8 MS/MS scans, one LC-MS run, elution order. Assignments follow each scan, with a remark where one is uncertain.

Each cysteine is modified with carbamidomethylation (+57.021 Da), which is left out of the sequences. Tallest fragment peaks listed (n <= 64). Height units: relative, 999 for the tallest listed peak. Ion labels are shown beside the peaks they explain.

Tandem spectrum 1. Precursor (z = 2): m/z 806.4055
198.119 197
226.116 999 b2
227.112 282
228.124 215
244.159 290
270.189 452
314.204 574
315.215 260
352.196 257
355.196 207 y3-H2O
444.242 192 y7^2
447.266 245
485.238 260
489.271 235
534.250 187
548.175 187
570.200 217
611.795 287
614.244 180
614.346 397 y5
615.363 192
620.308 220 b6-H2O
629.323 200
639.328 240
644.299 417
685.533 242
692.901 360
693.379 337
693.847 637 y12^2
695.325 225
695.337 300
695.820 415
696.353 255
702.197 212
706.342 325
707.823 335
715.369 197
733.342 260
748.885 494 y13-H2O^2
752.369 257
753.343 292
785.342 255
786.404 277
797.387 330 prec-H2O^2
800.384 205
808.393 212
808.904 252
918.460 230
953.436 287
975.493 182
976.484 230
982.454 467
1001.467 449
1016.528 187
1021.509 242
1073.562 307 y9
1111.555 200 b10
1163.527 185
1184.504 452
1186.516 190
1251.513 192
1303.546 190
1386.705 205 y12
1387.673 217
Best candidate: PQPESVSCILQEPK
Conf.: unlikely, 25%

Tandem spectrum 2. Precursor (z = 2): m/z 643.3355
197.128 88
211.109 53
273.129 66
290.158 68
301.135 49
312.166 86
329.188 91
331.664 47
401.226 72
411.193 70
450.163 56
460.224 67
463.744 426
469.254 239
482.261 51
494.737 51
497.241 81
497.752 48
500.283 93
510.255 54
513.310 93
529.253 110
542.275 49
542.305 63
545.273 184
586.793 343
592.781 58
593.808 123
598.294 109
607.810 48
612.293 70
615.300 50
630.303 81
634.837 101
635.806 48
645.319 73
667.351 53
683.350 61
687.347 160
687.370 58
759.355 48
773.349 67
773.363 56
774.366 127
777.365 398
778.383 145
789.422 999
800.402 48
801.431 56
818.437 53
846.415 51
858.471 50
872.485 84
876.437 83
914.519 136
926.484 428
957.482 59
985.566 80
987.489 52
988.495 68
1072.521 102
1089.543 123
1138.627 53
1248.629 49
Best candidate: unidentified

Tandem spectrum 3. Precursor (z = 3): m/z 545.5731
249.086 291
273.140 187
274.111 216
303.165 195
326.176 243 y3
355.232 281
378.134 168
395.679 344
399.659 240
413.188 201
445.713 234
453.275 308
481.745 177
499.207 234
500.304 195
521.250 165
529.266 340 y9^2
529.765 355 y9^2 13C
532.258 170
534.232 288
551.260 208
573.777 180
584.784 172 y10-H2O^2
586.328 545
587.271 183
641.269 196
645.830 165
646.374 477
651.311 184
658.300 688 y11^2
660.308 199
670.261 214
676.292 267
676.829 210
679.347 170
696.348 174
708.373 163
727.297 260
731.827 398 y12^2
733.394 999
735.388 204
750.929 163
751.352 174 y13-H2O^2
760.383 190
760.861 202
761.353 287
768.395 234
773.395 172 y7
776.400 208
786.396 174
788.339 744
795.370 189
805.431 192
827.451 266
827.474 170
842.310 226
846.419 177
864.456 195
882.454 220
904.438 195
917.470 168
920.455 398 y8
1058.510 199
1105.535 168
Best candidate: DGFEEHFGLNYLGH
Conf.: possible, 60%

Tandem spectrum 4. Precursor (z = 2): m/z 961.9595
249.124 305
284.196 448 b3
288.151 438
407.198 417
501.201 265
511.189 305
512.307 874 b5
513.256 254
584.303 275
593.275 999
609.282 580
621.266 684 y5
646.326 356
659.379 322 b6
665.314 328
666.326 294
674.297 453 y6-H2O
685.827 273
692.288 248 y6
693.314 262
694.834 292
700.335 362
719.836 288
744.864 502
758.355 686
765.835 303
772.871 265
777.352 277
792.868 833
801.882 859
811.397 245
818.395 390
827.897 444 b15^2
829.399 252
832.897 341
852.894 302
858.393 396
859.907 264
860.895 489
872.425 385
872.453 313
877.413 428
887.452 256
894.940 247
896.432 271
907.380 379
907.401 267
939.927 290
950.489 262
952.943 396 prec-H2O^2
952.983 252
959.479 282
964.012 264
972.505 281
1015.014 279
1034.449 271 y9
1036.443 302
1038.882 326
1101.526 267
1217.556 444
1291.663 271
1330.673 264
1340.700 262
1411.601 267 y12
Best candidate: LGILDFTEQDVASHQSY
Conf.: probable, 85%
Modifications: none
Calculated mass: 1921.9058 Da
Protein's organism: Homo sapiens
Order not shown by the fragments: L1-I3, L4-D5, T7-E8, Q9-V11, S13-Q15, S16-Y17

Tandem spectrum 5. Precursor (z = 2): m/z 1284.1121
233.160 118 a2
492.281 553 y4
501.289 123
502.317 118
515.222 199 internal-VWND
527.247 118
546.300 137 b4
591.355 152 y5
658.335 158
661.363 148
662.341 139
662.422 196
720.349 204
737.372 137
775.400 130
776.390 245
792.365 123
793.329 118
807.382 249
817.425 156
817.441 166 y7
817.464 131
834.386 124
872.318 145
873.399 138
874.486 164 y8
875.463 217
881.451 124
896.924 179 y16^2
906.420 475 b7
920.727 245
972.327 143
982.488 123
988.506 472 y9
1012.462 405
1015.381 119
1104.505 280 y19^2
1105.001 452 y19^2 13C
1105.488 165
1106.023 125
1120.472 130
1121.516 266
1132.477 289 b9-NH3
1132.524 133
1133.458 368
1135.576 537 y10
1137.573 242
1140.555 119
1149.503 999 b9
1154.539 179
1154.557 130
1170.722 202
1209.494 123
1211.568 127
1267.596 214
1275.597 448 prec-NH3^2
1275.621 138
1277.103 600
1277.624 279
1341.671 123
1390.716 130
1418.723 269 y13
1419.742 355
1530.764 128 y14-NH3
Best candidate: LFVWNDMNEPSVFNGPEVTMLK
Conf.: confident, 99%
Modifications: none
Calculated mass: 2566.2236 Da
Protein's organism: Homo sapiens
Order not shown by the fragments: L1-V3, N5-D6, N8-E9, P10-V12, P16-E17, T19-K22

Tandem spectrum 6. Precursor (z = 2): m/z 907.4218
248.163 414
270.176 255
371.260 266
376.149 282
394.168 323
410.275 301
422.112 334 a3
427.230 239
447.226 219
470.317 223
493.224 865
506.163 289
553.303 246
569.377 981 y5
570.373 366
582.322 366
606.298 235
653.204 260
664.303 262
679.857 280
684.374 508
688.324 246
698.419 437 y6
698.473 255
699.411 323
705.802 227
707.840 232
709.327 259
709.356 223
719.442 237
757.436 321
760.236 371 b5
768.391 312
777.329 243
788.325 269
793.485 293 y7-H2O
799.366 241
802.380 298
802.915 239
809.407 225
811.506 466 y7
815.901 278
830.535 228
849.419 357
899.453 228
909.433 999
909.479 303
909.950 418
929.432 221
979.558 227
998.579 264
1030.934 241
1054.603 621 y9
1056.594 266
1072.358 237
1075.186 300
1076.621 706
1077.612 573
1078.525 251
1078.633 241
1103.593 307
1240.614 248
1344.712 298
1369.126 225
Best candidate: CECFYGWLEPLLAR
Conf.: likely, 80%

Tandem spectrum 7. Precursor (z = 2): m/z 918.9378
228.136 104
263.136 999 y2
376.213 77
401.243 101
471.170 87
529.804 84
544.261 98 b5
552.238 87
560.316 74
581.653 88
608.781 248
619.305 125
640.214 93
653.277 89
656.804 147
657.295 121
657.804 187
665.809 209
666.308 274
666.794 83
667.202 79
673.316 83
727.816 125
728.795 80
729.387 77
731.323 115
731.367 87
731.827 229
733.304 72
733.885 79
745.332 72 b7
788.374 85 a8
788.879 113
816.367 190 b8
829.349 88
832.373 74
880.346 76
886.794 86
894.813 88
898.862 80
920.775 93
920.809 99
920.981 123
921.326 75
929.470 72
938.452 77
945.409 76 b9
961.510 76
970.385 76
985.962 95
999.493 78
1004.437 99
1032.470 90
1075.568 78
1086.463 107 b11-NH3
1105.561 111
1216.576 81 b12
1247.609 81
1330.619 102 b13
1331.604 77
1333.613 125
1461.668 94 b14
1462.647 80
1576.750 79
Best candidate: VTDIDNSAESAINMLPF
Conf.: confident, 99%
Modifications: none
Calculated mass: 1835.8611 Da
Protein's organism: Homo sapiens
Order not shown by the fragments: V1-D5, N6-S7, S10-I12, P16-F17

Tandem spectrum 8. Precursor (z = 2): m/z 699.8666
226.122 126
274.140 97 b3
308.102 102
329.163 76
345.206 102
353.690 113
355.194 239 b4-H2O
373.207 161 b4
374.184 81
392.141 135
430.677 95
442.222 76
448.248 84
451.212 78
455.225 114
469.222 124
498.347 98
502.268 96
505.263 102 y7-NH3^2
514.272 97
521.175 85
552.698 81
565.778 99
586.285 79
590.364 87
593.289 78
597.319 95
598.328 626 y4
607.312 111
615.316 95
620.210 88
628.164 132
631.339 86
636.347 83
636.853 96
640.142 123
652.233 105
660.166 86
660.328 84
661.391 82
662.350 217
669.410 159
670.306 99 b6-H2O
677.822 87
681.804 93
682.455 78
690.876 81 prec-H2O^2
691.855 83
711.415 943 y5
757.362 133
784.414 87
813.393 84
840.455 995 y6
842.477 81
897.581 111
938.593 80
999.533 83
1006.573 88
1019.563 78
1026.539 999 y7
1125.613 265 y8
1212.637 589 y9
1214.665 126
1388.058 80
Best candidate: SVSVWELLFYR
Conf.: confident, 99%
Modifications: none
Calculated mass: 1397.7343 Da
Protein's organism: Homo sapiens
Order not shown by the fragments: S1-V2, L8-R11

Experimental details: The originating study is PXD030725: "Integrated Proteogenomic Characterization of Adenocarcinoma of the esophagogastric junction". The biological source of the sample is Homo sapiens. Digested with trypsin. The peptides were measured on autoflex.